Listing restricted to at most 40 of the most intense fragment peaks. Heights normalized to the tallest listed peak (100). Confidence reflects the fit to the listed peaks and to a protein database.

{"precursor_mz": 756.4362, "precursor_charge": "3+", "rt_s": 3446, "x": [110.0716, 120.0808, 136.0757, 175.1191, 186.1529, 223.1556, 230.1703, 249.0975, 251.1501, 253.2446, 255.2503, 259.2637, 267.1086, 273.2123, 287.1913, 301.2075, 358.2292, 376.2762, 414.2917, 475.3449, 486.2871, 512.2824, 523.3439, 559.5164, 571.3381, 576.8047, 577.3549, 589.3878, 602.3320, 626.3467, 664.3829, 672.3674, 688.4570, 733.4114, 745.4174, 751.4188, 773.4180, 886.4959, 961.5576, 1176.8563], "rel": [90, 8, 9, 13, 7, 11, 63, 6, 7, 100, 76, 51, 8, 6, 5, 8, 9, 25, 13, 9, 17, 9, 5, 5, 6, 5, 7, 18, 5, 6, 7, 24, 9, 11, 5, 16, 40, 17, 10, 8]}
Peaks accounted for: 376.2762: y1 | 475.3449: y2 | 589.3878: y3 | 688.4570: y4 | 287.1913: b1 | 358.2292: b2 | 486.2871: b3 | 672.3674: b4 | 773.4180: b5 | 886.4959: b6 | 512.2824: b7++ | 576.8047: b8++ | 745.4174: a5 | 110.0716: H immonium | 230.1703: tag ion
Peptide call: (+229.16)-GAQWTIHETNLVVNVK(+229.16) - near certain
PTMs: a TMT 6/10/11-plex tag on the N-terminus and a TMT 6/10/11-plex tag on K16 | Precursor mass error: +1.2 ppm | Cleavages seen: 12 of 15 | Source protein: Peptidase A1 domain-containing protein (KIW84_014942, A0A9D5BPB2) | Residues: 346-361 | Observed mass: 2266.287 Da | Stretches of unproven order: T9-V12

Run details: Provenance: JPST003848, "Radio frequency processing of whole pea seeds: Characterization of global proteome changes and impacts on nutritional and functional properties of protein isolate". The sample derives from Lathyrus oleraceus subsp. oleraceus. Peptides were produced with trypsin as the protease. Instrument: Q Exactive.